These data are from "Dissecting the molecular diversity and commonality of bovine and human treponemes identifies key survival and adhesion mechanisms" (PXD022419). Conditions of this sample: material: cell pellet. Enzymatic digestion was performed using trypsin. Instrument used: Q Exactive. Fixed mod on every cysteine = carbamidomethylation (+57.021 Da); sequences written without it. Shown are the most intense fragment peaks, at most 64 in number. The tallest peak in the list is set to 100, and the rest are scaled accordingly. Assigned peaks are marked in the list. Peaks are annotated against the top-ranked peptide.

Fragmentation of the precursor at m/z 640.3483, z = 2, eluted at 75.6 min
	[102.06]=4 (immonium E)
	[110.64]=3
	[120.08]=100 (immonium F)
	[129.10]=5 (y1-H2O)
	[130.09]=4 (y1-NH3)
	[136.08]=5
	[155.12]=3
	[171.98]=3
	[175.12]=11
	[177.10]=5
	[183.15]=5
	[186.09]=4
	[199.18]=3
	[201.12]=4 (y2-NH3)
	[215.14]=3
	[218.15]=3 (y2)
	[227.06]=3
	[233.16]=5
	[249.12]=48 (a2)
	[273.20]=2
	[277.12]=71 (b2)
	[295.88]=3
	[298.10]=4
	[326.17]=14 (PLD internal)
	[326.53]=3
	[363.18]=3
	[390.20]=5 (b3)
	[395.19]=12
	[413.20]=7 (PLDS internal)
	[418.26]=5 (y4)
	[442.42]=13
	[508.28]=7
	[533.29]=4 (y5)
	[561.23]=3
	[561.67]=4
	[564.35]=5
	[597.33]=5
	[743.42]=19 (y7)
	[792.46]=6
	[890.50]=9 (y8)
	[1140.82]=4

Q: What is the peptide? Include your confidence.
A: FELFPLDSLAK - high

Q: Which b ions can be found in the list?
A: b2 and b3.

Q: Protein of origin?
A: VOC domain-containing protein (HMPREF9195_02229, A0AA87NNY0, Treponema medium), residues 48 to 58.

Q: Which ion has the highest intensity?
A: At m/z 120.08: immonium F, corresponding to the immonium ion of phenylalanine.